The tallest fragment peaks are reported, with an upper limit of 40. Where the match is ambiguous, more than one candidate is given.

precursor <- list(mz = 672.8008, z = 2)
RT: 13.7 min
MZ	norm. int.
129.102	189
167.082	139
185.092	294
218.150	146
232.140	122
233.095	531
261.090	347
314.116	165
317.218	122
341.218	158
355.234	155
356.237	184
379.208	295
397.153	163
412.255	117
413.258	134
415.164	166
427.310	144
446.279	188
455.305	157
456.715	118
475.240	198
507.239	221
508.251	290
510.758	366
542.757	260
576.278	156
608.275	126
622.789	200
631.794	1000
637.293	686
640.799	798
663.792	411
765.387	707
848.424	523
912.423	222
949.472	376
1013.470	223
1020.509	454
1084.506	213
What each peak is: y2 +GR = 232.14; y3 +F = 379.21; y4 +E = 508.25; y5 +E = 637.29; y6 +K = 765.39; y7 +M[+15.9949] = 912.42; y7^2 = 456.72; y8 +T = 1013.47; y8^2 = 507.24; y9 +A = 1084.51; y9^2 = 542.76; y10^2 +M = 608.28; b2 +EM = 261.09; y7-64 = 848.42; y8-64 = 949.47; y8-64^2 = 475.24; y9-64 = 1020.51; y9-64^2 = 510.76; y10-64^2 = 576.28; b3-18 = 314.12; b4-18 = 415.16; a2 = 233.10; p-64^2 = 640.80; p-18^2 = 663.79
Sequence: EMATM[+15.9949]KEEFGR, probability 99%
PTMs: oxidation on M5; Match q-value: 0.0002; Neutral mass: 1343.587 Da; Order not fixed by the main ion series: G10-R11

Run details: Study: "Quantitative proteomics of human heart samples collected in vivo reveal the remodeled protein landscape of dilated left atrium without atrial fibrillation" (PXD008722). Sample from Homo sapiens. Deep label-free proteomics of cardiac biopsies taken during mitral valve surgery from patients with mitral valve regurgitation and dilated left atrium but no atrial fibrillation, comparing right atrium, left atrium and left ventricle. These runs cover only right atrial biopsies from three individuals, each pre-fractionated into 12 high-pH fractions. Recorded for this sample: material: right atrium biopsy; clinical group: mitral valve regurgitation; fraction: 9. Protein digestion was performed with trypsin. Acquisition details: instrument Q Exactive, fragmentation HCD.